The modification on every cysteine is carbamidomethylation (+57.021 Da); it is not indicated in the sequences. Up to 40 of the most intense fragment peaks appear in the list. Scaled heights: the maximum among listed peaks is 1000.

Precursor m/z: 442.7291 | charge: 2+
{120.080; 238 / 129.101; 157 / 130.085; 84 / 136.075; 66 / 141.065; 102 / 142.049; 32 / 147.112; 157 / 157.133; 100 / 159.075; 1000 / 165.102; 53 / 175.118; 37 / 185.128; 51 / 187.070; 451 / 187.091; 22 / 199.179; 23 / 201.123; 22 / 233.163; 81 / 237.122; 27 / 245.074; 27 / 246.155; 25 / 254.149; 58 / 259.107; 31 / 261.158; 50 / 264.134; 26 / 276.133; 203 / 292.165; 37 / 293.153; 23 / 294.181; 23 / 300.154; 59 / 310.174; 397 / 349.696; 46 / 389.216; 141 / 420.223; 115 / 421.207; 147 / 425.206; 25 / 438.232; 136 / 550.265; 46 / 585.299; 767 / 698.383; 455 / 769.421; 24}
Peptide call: DALFQYK (confident)
Chemical formula: C42H61N9O12; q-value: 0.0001; Taxon: Caenorhabditis elegans; Precursor neutral mass: 883.444 Da; Residues whose order the peaks leave open: none
Assigned peaks: 120.080 [immonium F], 129.101 [y1-H2O], 130.085 [y1-NH3], 136.075 [immonium Y], 147.112 [y1], 157.133 [int. AL-CO], 159.075 [a2], 185.128 [int. AL], 187.070 [b2], 233.163 [int. LF-CO], 261.158 [int. LF], 276.133 [int. FQ], 292.165 [y2-H2O], 293.153 [y4++], 300.154 [b3], 310.174 [y2], 349.696 [y5++], 389.216 [int. LFQ], 420.223 [y3-H2O], 421.207 [y3-NH3], 438.232 [y3], 585.299 [y4], 698.383 [y5], 769.421 [y6]

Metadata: The sample was sourced from Caenorhabditis elegans. Sample details: material: embryos; treatment: heat stress (26 °C); extract: GFP-Trap immunoprecipitation. Proteolysis: trypsin. Fragmentation by HCD; spectra measured on Orbitrap Exploris 480.